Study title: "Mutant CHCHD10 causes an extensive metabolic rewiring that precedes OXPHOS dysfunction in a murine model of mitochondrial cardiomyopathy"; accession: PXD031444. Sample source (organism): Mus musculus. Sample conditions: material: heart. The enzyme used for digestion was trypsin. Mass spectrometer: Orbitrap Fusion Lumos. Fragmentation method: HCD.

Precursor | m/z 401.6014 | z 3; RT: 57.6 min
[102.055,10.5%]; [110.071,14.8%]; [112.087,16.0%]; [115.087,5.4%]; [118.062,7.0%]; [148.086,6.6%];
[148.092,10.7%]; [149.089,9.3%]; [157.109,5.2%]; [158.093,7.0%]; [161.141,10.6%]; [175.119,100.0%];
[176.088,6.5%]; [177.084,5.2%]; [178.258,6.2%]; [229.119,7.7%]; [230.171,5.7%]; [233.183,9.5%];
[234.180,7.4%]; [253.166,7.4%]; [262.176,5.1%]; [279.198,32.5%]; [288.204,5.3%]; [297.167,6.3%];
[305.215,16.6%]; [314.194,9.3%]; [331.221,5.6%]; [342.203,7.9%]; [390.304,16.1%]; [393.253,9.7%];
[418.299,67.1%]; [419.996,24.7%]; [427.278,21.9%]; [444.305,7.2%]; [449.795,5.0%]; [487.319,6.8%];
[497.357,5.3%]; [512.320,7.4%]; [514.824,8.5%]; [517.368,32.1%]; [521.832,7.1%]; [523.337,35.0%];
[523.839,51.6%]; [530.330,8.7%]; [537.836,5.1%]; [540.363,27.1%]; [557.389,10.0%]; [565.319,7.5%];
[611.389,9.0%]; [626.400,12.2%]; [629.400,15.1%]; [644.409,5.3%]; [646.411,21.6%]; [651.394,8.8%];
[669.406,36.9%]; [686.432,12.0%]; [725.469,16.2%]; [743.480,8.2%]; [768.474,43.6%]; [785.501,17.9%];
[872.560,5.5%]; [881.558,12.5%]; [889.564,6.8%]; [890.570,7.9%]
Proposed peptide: [TMTpro]-LVELLRR [near certain]
PTMs: a TMTpro tag on the N-terminus; Elemental formula: C48[13C]7H100N14[15N]2O13; Monoisotopic mass: 1201.7831 Da; Error: -0.6 ppm; Explained intensity: 58%; Protein: Lon protease homolog, mitochondrial (Lonp1, Q8CGK3); Position in protein: 137-143; Protein's organism: Mus musculus; Measured neutral mass: 1201.782 Da; Order not fixed by the main ion series: none
Fragment annotation: 175.119 (y1), 331.221 (y2), 444.305 (y3), 557.389 (y4), 279.198 (y4^2), 686.432 (y5), 785.501 (y6), 393.253 (y6^2), 418.299 (b1), 517.368 (b2), 646.411 (b3), 157.109 (y1-H2O), 158.093 (y1-NH3), 314.194 (y2-NH3), 427.278 (y3-NH3), 540.363 (y4-NH3), 669.406 (y5-NH3), 768.474 (y6-NH3), 390.304 (a1), 229.119 (int(VE)), 342.203 (int(VEL)), 512.320 (int(ELLR)), 102.055 (Imm-E), 112.087 (Imm-R-NH3), 305.215 (intact tag)